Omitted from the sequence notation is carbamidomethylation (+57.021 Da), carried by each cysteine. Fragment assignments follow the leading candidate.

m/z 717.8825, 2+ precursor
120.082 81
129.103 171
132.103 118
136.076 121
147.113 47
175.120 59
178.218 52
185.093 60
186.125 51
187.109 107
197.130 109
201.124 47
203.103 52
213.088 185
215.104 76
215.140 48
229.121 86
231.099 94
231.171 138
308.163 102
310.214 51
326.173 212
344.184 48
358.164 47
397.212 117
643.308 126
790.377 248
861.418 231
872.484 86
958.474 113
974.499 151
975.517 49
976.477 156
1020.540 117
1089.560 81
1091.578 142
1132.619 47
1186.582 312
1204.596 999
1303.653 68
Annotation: y1 132.103, y2 231.171, y8 1020.540, y9 1091.578, b2 231.099, b3 344.184, b8 976.477, b9 1089.560, b10 1204.596, b11 1303.653, b2-18 213.088, b3-18 326.173, b4-18 397.212, b8-18 958.474, b10-18 1186.582, a2 203.103, DV-28 internal 187.109, TL-18 internal 197.130, LD-28 internal 201.124, DV internal 215.104, TL internal 215.140, LD internal 229.121, ELD internal 358.164, imm F 120.082
ID: ETLAFREELDVL - 99%
Chemical formula: C64H103N15O22 | Precursor error: +7.1 ppm | Explained intensity: 68% | Cleavages seen: 7 of 11 | Measured neutral mass: 1433.750 Da | Termini: one end was not made by the enzyme

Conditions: Conditions of this sample: run type: standard; material: synthetic tryptic peptide pool. Setup: Orbitrap Fusion ETD, HCD. Sample: chemically synthesised peptides.